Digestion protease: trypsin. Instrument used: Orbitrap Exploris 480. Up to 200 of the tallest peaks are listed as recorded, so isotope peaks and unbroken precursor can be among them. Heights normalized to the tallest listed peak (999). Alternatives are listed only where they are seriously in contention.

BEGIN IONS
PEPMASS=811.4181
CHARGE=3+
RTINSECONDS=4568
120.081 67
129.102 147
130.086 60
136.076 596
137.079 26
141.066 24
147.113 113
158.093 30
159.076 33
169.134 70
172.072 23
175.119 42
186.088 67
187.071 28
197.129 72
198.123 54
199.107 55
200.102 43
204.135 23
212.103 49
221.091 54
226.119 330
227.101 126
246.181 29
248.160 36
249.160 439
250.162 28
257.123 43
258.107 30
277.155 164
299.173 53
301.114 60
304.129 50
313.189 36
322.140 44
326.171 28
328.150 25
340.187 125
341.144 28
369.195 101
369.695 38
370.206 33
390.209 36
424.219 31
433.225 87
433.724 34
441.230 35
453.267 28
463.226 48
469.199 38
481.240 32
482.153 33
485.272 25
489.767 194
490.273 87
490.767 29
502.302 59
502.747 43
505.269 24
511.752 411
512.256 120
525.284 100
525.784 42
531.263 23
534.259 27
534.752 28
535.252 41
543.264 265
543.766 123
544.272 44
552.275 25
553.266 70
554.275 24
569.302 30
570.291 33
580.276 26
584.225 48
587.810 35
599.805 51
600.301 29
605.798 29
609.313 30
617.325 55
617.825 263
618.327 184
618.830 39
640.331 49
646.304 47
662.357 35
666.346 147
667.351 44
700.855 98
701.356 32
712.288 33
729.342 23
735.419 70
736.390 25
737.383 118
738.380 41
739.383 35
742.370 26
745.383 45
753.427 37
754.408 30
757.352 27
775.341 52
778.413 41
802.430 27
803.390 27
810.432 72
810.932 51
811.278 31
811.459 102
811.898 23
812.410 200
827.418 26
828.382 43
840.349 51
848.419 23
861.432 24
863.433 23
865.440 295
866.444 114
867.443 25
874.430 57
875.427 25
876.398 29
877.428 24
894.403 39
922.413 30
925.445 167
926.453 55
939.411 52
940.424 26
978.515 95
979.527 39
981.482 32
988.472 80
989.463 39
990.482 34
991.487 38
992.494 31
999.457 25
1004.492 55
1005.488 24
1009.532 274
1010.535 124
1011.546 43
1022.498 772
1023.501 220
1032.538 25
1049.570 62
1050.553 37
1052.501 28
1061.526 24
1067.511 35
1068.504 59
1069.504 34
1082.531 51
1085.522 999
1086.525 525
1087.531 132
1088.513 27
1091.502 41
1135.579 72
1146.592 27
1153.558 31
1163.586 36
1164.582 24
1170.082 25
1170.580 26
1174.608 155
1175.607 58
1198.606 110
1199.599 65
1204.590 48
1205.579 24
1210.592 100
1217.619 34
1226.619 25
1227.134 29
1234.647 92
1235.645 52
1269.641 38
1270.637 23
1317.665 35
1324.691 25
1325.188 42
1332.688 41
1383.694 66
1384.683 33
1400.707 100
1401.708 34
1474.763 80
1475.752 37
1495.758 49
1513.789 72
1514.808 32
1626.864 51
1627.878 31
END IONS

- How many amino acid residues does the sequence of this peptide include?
  22 residues.

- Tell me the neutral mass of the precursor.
  The neutral mass is 2431.232 Da, from (m/z − 1.00728) × 3.

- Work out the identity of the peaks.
  129.102 is y1-H2O | 130.086 is y1-NH3 | 147.113 is y1 | 198.123 is a2 | 226.119 is b2 | 246.181 is y2 | 257.123 is internal-ANA | 299.173 is internal-LAN | 313.189 is internal-LAQ | 328.150 is internal-PTE | 341.144 is internal-PNE | 370.206 is internal-LANA | 424.219 is b4 | 485.272 is y4-NH3 | 502.302 is y4 | 534.259 is y9-H2O++ | 534.752 is y9-NH3++ | 535.252 is b5-H2O | 543.264 is y9++ | 543.766 is y9++ 13C | 544.272 is y9++ 13C2 | 553.266 is b5 | 599.805 is y10++ | 600.301 is y10++ 13C | 617.325 is y5 | 640.331 is internal-PTELAQ | 666.346 is b6 | 667.351 is b6 13C | 712.288 is internal-PNEQDQ | 737.383 is b7 | 738.380 is b7 13C | 739.383 is b7 13C2 | 745.383 is y6 | 848.419 is b8-NH3 | 865.440 is b8 | 866.444 is b8 13C | 867.443 is b8 13C2 | 874.430 is y7 | 875.427 is y7 13C | 978.515 is b9 | 988.472 is y8 | 1032.538 is b10-NH3 | 1049.570 is b10 | 1067.511 is y9-H2O | 1068.504 is y9-NH3 | 1069.504 is y9-NH3 13C | 1085.522 is y9 | 1086.525 is y9 13C | 1087.531 is y9 13C2 | 1146.592 is b11-NH3 | 1198.606 is y10 | 1199.599 is y10 13C | 1217.619 is b12-NH3 | 1234.647 is b12 | 1235.645 is b12 13C | 1269.641 is y11 | 1270.637 is y11 13C | 1383.694 is y12

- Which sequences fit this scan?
  PQPTELAQLANALPNEQDQQVK (confidence 0.99)

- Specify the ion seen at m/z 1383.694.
  Peak m/z 1383.694 -> y12: the last 12 residues (NALPNEQDQQVK), charge 1+.

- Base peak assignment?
  m/z 1085.522 is y9: the last 9 residues (PNEQDQQVK), charge 1+.